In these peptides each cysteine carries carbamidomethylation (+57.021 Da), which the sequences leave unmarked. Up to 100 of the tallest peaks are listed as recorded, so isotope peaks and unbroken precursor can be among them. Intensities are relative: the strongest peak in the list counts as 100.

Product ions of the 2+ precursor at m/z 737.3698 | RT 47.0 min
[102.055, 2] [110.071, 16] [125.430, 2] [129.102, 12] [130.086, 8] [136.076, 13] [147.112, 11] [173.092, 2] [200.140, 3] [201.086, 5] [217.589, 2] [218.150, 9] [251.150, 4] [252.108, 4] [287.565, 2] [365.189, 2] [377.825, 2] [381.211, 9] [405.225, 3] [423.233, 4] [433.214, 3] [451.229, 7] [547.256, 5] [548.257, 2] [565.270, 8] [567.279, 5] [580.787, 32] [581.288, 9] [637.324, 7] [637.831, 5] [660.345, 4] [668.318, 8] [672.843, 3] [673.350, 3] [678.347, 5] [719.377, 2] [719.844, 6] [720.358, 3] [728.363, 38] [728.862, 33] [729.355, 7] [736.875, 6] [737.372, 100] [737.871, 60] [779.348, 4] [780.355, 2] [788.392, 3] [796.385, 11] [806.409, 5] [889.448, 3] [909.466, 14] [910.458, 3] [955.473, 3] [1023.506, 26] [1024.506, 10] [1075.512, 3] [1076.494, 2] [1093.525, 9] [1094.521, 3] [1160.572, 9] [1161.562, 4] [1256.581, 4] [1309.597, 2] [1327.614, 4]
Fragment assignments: 147.112 y1 +K, 218.150 y2 +A, 381.211 y3 +Y, 567.279 y5 +GE, 668.318 y6 +T, 796.385 y7 +Q, 909.466 y8 +I, 1023.506 y9 +N, 1160.572 y10 +H, 580.787 y10(2+), 637.324 y11(2+) +L, 672.843 y12(2+) +A, 201.086 b2 +EA, 451.229 b4 +LH, 565.270 b5 +N, 678.347 b6 +I, 806.409 b7 +Q, 1093.525 b10 +TGE, 1256.581 b11 +Y, 1327.614 b12 +A, 129.102 y1-H2O, 130.086 y1-NH3, 200.140 y2-H2O, 779.348 y7-NH3, 433.214 b4-H2O, 547.256 b5-H2O, 660.345 b6-H2O, 788.392 b7-H2O, 889.448 b8-H2O, 1075.512 b10-H2O, 1076.494 b10-NH3, 1309.597 b12-H2O, 102.055 a1, 173.092 a2, 423.233 a4, 728.363 precursor-H2O(2+), 251.150 int LH, 252.108 int HN, 365.189 int LHN, 110.071 Imm-H, 136.076 Imm-Y, 548.257 b5-H2O+i, 581.288 y10(2+)+i, 637.831 y11(2+)+i, 673.350 y12(2+)+i, 728.862 precursor-H2O(2+)+i, 780.355 y7-NH3+i, 1024.506 y9+i, 1094.521 b10+i
Match: EALHNIQTGEYAK (confidence 99%)
PTMs: none
Formula: C64H100N18O22
Calculated monoisotopic mass: 1472.7260 Da
Error: -0.6 ppm
Matched intensity: 66%
Cleavages seen: 11 of 12
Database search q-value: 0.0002
Observed mass: 1472.725 Da

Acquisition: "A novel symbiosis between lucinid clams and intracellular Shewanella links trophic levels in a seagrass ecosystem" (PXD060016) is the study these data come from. Recorded for this sample: organism: Loripes orbiculatus with symbionts (Candidatus Thiodiazotropha taylori, Shewanella sp.); material: gill tissue; setting: intertidal seagrass sediment. Digested with trypsin. Note that the data were acquired on Q Exactive HF with HCD fragmentation.